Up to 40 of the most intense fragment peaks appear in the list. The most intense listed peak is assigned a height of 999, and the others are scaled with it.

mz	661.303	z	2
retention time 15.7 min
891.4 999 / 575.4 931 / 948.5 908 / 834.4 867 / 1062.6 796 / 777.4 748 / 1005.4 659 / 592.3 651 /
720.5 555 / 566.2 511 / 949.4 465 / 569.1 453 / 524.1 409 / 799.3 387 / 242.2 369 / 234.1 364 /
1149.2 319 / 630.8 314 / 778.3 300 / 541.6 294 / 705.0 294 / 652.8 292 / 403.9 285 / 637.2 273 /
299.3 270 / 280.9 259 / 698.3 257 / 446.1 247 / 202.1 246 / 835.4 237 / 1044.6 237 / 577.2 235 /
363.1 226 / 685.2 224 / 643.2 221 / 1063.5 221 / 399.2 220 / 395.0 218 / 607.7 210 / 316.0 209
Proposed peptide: ATSGGGGGGGASAAESK [firm, 99%]
Modified residues: none; Elemental formula: C50H84N18O24; Calculated monoisotopic mass: 1320.5906 Da; Share of listed intensity explained: 66%; Bonds covered: 11 of 16; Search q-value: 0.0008; Protein: Large ribosomal subunit protein P2y (RPP2B, Q9SLF7); Species: Arabidopsis thaliana; Measured neutral mass: 1320.591 Da; Peptide ends: one end was not made by the enzyme
Interpreted peaks: 234.1 y2+, 242.2 b3-H2O+, 299.3 b4-H2O+, 363.1 y3+, 446.1 y11++, 575.4 y15++, 592.3 y6+, 720.5 y8+, 777.4 y9+, 778.3 y9+ isotope, 799.3 b12-H2O+, 834.4 y10+, 835.4 y10+ isotope, 891.4 y11+, 948.5 y12+, 949.4 y12+ isotope, 1005.4 y13+, 1044.6 y14-H2O+, 1062.6 y14+, 1063.5 y14+ isotope, 1149.2 y15+

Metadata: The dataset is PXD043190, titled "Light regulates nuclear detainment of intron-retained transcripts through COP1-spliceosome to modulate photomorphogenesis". Sample from Arabidopsis thaliana. Recorded for this sample: genotype: DCS5 overexpression (YFP tag); treatment: immunoprecipitation bait DCS5 (YFP tag). Enzyme used for proteolysis: trypsin. Which instrument and fragmentation? Orbitrap Fusion and HCD. Fragments were measured at unit resolution, so match them within 0.5 m/z.